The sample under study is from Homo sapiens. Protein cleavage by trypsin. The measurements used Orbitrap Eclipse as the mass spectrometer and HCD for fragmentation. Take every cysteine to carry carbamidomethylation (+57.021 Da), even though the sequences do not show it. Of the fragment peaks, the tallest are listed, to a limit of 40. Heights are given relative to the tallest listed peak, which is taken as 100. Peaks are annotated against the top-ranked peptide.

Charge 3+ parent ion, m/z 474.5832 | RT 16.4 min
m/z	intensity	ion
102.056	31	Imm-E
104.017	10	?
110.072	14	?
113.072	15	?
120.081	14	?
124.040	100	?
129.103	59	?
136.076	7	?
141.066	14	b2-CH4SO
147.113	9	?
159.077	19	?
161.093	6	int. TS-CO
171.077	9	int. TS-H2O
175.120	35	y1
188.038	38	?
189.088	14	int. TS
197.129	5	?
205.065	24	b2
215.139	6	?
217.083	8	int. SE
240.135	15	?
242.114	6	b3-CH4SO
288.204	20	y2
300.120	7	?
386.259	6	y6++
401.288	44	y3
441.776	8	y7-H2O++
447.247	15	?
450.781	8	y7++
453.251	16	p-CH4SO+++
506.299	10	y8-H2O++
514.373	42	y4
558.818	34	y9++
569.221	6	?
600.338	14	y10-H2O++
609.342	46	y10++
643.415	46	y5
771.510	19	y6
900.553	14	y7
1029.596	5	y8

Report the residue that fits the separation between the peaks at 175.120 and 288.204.
With a residue mass of 113.084, leucine or isoleucine (L/I) matches the gap of 113.084.

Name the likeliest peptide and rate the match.
* GM[+15.9949]TSEEKEILIR, very strong

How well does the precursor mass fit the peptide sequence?
Theory gives m/z 474.5817; the error is then +3.2 ppm.

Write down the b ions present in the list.
b2.

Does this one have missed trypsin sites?
The count is 1, after K7.